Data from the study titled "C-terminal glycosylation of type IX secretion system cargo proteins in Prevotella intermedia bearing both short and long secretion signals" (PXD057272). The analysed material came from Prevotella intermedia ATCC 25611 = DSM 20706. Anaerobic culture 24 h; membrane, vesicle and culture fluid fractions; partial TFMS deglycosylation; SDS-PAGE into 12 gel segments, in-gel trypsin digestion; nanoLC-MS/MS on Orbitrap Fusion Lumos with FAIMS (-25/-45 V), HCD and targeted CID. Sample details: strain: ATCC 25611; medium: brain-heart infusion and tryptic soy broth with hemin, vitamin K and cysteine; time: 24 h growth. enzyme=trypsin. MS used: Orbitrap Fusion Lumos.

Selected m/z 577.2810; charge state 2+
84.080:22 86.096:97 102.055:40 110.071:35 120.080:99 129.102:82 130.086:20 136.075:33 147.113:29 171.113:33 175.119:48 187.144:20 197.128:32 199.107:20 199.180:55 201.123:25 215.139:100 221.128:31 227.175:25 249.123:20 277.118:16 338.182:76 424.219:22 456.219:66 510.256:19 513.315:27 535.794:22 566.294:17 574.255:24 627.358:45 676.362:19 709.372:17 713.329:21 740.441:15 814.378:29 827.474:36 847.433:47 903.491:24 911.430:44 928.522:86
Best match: EIPTM[Oxidation]LDYR - 0.99
PTMs: oxidation on M5
Mass error: -0.9 ppm
Share of listed intensity explained: 43%
Bonds covered: 6 of 8
Observed mass: 1152.547 Da
Order taken from the database: E1-I2, L6-D7
Ion assignments: 86.096 = imm. L/I, 102.055 = a1, 136.075 = imm. Y, 175.119 = y1, 215.139 = a2, 338.182 = y2, 424.219 = y7-CH4SO(2+), 456.219 = y7(2+), 566.294 = y4, 574.255 = int. PTM[Oxidation]LD, 713.329 = y5, 814.378 = y6, 847.433 = y7-CH4SO, 911.430 = y7
Another precursor seems to contribute: LLTSINPLQR [z=2] - 227.175 = b2, 513.315 = y4, 627.358 = y5, 740.441 = y6, 827.474 = y7, 928.522 = y8